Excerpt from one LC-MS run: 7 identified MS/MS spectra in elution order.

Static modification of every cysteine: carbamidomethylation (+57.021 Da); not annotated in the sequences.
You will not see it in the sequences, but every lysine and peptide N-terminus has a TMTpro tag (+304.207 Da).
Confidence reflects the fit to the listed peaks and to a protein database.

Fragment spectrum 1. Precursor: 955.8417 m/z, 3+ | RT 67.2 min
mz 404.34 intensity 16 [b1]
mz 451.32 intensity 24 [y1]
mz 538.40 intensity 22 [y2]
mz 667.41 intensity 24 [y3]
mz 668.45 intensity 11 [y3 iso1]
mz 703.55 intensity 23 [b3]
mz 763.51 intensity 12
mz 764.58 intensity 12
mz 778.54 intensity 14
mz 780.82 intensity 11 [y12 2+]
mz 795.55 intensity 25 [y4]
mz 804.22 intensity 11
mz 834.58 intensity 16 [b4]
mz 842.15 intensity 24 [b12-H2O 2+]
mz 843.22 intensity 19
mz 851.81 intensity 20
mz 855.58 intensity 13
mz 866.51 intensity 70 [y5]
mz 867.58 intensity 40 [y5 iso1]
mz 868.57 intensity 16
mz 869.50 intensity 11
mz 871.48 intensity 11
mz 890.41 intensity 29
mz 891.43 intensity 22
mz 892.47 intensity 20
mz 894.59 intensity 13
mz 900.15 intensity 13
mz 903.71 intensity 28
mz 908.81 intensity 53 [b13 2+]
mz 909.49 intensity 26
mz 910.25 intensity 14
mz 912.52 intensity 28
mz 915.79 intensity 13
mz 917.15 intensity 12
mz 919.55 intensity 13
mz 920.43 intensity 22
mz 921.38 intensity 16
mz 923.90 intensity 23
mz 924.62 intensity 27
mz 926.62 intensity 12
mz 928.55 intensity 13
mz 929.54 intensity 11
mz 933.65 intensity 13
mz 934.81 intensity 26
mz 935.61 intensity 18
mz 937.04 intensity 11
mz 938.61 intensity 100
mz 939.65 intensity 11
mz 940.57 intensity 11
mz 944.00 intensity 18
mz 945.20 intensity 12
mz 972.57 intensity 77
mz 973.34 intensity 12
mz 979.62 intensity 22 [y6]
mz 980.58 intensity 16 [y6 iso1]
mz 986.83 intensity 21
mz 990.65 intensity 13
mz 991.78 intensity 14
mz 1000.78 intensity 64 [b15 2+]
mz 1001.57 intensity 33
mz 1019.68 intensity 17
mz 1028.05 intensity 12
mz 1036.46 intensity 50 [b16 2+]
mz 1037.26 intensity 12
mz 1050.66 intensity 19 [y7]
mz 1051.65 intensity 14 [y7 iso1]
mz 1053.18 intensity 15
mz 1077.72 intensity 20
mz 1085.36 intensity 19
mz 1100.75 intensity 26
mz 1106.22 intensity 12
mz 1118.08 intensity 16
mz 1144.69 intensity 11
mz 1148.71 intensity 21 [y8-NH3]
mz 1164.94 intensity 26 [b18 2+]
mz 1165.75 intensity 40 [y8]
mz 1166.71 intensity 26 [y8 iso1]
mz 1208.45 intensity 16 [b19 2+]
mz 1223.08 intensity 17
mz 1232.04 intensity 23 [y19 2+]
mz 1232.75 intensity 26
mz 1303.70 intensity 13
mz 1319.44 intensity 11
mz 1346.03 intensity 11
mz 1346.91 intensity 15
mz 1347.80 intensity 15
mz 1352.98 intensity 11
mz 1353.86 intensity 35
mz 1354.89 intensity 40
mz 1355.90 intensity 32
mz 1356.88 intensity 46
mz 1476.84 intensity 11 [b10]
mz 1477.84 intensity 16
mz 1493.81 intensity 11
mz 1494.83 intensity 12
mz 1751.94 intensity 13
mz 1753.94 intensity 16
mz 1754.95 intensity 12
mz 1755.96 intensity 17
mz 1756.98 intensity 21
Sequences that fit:
#1 VWIMQNETGISHDAIAQESK (confidence 99%)
Calculated monoisotopic mass: 2864.4988 Da | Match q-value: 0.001 | Residues whose order the peaks leave open: W2-I3, Q5-T8, G9-I10, S11-H12

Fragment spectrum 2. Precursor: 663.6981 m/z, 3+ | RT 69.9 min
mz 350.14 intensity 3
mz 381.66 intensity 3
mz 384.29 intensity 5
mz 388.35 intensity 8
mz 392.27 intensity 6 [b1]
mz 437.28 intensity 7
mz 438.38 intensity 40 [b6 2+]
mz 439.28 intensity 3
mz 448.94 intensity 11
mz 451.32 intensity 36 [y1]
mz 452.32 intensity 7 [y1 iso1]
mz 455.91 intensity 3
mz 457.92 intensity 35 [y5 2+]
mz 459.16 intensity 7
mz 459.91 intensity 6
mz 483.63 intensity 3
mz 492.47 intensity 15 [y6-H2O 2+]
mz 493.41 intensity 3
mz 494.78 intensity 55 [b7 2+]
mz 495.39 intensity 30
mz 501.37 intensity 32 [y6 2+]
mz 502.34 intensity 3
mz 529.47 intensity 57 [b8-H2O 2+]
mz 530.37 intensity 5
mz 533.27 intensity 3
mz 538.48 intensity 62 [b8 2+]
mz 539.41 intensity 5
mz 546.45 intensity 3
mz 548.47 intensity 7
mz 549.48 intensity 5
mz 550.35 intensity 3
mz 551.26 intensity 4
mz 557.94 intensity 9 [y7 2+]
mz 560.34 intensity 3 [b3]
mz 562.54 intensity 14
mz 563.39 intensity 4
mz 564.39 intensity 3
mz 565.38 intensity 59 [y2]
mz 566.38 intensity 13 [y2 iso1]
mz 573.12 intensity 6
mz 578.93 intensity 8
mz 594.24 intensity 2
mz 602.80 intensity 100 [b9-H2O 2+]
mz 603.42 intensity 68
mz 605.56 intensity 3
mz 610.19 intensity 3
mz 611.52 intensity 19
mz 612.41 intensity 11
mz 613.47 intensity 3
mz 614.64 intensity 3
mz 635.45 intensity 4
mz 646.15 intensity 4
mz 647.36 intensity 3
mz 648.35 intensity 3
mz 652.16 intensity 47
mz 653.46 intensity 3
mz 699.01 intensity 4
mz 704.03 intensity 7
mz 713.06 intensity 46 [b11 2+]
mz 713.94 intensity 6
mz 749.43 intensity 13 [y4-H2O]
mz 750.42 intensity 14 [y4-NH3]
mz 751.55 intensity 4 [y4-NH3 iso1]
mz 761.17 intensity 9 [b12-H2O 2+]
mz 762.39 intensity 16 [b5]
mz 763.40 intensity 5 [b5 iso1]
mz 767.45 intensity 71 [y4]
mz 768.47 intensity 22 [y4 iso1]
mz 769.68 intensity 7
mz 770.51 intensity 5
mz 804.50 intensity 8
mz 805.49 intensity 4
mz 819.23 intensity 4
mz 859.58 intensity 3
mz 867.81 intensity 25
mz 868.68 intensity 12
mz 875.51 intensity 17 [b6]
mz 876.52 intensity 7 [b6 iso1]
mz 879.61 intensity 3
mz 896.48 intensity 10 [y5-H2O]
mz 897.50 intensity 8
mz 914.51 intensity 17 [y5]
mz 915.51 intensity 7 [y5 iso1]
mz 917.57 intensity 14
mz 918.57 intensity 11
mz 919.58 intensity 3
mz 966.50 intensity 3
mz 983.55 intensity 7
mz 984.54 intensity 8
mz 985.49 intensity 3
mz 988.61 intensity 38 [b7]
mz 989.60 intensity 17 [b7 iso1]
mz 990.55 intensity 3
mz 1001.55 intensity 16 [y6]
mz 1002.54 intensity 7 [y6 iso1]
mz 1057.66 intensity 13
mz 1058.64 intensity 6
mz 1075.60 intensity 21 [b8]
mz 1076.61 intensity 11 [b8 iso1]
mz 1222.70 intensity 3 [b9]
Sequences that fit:
#1 SPASDLLSFDSNK (confidence 99%)
Calculated monoisotopic mass: 1988.0712 Da | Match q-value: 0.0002 | Residues whose order the peaks leave open: P2-A3, S4-D5, D10-S11

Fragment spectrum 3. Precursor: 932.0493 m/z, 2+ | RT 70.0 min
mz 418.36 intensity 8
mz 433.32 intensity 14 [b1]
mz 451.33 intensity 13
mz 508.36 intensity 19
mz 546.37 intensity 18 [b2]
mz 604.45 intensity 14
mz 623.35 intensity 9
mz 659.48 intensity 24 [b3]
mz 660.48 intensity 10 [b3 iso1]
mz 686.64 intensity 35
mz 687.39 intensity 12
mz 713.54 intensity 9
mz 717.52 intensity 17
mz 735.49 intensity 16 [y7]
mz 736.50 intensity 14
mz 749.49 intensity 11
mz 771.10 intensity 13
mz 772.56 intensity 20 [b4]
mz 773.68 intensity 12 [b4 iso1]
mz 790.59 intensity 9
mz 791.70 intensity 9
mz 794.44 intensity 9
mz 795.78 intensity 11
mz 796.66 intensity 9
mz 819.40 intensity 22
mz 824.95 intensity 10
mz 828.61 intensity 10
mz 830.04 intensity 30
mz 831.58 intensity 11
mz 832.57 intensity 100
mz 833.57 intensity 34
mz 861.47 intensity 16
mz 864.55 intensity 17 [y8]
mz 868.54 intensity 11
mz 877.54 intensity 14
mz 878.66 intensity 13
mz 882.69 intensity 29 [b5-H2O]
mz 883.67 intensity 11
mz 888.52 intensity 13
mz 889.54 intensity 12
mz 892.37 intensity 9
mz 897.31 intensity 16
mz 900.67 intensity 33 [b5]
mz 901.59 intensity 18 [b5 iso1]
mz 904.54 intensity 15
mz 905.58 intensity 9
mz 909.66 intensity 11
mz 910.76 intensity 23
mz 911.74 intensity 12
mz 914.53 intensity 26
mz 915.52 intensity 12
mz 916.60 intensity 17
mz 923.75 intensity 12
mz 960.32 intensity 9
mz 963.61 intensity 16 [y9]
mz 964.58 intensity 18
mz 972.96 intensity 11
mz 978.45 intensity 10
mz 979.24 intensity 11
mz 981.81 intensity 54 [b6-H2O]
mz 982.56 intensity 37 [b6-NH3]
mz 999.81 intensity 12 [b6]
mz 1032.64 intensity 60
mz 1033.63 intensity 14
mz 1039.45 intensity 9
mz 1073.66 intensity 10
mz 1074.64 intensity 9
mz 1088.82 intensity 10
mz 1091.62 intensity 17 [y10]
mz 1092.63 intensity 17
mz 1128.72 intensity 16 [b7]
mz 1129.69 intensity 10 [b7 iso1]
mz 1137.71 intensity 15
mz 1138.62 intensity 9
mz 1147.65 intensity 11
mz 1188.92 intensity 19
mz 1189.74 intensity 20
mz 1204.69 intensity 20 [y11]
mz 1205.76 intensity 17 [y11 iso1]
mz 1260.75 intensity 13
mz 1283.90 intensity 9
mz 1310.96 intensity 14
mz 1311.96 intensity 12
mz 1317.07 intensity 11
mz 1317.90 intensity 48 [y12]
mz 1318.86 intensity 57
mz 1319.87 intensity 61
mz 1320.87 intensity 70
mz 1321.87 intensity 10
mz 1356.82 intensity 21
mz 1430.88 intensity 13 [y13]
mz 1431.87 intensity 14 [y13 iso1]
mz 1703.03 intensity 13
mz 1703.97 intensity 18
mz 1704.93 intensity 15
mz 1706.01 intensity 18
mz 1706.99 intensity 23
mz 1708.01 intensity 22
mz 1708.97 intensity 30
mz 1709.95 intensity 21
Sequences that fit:
#1 QLLLQVESTTVATR (confidence 99%)
Calculated monoisotopic mass: 1862.0798 Da | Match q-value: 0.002 | Residues whose order the peaks leave open: S8-R14

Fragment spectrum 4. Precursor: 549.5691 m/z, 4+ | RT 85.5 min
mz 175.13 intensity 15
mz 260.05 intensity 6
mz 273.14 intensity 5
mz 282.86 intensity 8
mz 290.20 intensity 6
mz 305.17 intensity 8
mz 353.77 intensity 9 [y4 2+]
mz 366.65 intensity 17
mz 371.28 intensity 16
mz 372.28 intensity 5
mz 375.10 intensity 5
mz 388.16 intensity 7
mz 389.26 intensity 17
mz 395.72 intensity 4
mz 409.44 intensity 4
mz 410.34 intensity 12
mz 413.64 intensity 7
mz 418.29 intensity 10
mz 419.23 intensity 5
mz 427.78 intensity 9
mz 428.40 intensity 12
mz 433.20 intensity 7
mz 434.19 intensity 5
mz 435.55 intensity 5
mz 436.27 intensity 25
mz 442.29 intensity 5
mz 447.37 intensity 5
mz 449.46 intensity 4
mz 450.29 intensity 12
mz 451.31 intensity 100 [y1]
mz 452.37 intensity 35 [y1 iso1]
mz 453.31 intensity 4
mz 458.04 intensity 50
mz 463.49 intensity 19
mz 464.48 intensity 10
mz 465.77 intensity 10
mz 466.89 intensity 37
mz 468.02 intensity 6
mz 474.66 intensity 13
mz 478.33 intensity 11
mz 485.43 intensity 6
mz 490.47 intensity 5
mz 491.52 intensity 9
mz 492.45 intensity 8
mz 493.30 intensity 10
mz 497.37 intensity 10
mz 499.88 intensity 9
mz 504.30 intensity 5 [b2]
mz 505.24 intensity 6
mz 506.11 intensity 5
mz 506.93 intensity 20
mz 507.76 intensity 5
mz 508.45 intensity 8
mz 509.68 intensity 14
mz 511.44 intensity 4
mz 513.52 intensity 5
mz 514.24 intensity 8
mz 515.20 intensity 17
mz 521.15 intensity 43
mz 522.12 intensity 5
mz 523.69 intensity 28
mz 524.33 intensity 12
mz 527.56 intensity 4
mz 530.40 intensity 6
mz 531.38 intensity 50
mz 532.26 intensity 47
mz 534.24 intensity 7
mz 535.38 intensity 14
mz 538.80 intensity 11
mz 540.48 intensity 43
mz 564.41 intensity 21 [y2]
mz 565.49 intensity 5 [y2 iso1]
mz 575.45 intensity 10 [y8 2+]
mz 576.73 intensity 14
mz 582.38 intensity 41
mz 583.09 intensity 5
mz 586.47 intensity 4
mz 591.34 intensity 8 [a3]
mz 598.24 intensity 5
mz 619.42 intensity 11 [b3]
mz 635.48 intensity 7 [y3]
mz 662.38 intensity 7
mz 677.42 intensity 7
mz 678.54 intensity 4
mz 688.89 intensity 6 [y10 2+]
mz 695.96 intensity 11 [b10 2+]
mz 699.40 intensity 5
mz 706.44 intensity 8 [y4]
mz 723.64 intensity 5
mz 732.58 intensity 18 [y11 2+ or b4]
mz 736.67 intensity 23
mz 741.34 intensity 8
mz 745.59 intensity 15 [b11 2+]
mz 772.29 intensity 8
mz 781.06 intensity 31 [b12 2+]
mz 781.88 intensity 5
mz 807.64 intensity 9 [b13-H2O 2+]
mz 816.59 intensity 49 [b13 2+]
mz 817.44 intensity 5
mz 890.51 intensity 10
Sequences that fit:
#1 AQDLSNLENTVAALK (confidence 90%)
Calculated monoisotopic mass: 2194.2454 Da | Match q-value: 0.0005 | Residues whose order the peaks leave open: A1-Q2, L4-S5, N6-L7, E8-T10

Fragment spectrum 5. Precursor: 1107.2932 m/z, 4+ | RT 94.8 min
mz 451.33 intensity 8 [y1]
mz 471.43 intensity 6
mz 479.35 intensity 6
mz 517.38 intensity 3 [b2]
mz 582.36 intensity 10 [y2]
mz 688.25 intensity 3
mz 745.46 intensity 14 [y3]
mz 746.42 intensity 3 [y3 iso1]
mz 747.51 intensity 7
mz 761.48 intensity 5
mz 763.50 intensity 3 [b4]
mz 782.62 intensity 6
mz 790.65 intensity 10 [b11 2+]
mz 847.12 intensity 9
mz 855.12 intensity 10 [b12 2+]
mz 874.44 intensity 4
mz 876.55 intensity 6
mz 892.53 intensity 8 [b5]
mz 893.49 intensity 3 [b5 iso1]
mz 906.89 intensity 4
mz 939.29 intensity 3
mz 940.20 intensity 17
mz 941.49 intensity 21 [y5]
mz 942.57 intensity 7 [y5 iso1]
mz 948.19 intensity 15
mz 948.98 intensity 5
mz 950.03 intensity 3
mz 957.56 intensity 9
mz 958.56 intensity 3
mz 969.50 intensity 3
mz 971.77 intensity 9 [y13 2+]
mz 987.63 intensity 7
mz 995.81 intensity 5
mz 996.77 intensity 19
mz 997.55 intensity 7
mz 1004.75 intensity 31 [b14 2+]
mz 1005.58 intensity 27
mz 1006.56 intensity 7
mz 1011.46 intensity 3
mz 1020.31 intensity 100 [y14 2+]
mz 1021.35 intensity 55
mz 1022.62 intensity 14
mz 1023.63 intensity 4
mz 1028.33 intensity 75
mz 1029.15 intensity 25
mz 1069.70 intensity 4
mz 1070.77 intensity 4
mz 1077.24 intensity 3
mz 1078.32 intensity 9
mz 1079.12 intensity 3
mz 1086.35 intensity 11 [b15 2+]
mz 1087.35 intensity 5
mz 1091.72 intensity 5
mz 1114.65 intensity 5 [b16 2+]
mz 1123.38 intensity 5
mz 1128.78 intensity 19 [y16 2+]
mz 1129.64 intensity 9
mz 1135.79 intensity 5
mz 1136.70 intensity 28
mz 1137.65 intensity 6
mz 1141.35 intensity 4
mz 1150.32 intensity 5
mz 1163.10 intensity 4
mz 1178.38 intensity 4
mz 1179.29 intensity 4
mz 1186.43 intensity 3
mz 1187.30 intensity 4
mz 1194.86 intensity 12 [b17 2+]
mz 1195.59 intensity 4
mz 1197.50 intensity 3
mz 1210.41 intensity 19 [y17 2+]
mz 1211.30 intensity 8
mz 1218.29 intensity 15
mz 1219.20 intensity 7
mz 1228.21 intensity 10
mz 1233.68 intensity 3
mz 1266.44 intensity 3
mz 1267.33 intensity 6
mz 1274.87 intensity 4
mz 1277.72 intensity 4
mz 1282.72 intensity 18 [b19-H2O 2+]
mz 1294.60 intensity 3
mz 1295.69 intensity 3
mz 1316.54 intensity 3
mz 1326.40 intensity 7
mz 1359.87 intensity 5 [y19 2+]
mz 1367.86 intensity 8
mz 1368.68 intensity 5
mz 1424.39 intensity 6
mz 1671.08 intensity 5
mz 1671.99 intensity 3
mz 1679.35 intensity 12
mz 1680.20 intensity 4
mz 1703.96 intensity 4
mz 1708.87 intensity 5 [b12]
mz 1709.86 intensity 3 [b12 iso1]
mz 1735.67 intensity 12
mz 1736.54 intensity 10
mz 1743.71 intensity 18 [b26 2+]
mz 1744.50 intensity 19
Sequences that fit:
#1 VLM[+15.9949]VEEPSM[+15.9949]NLEWLYGCPPPYHTFEEPVYMK (confidence 98%)
Calculated monoisotopic mass: 4425.1367 Da | Residues whose order the peaks leave open: V1-L2, M3-V4, E6-L11, W13-L14, P19-E26, P27-V28

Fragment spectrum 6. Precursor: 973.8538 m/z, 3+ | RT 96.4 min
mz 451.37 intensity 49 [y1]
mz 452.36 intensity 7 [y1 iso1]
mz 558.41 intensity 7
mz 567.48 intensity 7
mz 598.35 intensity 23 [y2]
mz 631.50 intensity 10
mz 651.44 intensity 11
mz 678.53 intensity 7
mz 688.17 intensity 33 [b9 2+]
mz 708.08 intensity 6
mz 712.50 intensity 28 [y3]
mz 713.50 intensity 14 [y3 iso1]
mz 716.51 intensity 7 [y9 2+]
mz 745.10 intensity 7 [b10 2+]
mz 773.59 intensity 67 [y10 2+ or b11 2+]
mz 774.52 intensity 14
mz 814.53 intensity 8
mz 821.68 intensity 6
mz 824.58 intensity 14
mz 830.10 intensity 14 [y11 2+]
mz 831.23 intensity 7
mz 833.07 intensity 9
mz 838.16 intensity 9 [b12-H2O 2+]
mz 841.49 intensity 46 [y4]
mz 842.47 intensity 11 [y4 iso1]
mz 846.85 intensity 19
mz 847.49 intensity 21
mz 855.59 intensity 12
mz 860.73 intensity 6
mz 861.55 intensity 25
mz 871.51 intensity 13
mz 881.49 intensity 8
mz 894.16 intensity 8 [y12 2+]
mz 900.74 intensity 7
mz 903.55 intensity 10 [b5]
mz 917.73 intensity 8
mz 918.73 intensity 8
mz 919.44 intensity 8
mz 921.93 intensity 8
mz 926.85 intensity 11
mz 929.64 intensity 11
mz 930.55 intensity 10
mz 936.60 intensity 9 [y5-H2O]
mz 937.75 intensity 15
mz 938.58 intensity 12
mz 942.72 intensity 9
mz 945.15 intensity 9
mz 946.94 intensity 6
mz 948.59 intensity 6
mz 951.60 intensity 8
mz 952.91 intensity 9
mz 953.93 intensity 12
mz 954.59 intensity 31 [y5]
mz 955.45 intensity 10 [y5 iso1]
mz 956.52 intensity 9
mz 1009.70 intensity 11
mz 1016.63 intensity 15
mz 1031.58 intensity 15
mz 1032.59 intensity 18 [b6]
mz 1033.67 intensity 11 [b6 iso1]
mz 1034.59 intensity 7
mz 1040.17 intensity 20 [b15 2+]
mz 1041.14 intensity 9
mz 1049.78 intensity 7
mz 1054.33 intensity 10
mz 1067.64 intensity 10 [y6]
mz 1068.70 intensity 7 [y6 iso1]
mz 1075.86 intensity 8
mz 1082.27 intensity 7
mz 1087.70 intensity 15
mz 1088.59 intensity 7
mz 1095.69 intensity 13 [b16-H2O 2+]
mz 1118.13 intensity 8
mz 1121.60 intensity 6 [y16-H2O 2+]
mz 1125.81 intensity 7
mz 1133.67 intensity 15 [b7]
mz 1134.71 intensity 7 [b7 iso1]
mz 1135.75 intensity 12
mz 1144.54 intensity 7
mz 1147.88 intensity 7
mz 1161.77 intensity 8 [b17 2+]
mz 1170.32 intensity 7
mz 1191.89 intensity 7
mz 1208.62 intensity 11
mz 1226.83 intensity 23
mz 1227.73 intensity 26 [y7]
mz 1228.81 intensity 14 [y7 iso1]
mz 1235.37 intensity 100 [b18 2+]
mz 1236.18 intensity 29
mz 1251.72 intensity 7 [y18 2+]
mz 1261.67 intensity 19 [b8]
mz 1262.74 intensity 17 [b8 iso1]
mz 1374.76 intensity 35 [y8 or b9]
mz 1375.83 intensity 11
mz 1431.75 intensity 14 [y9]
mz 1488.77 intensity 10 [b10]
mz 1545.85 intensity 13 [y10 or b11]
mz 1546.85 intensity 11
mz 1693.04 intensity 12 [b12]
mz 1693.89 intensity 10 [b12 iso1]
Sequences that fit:
#1 LLENEETQINGFCIIENFK (confidence 99%)
Calculated monoisotopic mass: 2918.5345 Da | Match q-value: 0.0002 | Residues whose order the peaks leave open: L2-E5, G11-F12

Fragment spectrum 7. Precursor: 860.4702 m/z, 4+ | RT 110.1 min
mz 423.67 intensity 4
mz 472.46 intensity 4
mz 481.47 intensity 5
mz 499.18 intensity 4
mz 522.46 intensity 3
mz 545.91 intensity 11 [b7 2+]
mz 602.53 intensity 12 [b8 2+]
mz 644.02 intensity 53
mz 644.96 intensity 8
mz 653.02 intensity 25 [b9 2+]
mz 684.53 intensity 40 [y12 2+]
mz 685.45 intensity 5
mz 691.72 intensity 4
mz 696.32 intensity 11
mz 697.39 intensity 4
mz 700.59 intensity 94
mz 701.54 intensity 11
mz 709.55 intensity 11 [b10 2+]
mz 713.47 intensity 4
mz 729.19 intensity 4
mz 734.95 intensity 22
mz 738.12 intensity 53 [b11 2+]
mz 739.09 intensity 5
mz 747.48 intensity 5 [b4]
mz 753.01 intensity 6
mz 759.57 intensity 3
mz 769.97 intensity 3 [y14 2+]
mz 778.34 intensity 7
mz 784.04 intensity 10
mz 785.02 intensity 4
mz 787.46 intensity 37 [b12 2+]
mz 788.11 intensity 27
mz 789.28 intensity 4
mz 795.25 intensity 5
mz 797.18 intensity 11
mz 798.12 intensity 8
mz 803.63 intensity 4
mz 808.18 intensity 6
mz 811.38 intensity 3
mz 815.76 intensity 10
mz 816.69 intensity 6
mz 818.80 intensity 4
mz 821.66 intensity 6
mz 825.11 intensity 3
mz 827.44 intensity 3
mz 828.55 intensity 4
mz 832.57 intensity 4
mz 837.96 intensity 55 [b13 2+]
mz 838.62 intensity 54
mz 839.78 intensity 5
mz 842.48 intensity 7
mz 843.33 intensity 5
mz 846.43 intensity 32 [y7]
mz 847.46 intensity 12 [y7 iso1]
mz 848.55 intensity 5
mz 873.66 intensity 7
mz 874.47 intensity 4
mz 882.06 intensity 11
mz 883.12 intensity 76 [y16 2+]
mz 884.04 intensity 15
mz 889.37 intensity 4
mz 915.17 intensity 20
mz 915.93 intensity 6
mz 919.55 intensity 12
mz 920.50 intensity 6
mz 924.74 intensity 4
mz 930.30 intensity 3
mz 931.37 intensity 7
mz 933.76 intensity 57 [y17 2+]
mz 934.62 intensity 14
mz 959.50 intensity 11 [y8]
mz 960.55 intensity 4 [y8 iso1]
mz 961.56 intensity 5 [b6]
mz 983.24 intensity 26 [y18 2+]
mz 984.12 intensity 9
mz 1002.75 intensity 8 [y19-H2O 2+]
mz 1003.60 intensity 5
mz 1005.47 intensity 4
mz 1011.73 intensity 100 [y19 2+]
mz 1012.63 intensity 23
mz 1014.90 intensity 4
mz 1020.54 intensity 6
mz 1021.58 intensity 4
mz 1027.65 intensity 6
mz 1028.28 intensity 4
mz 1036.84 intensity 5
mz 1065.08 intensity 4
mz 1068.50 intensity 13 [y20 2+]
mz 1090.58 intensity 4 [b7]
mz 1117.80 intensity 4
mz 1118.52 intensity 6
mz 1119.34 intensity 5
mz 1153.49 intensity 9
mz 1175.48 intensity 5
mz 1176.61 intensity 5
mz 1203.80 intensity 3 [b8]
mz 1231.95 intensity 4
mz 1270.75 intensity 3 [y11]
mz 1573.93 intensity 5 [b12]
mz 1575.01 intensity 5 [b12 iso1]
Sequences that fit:
#1 LLTDTLELTLGVTPEGNPPTLLPSQETER (confidence 99%)
Calculated monoisotopic mass: 3437.8466 Da | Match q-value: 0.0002 | Residues whose order the peaks leave open: L1-D4, T5-L6, P14-E15, G16-N17, P19-L21, P23-R29

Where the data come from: Sample species: Homo sapiens. Digest: trypsin. Instrument and fragmentation method: Orbitrap Eclipse, CID. Fragment tolerance: 0.5 m/z.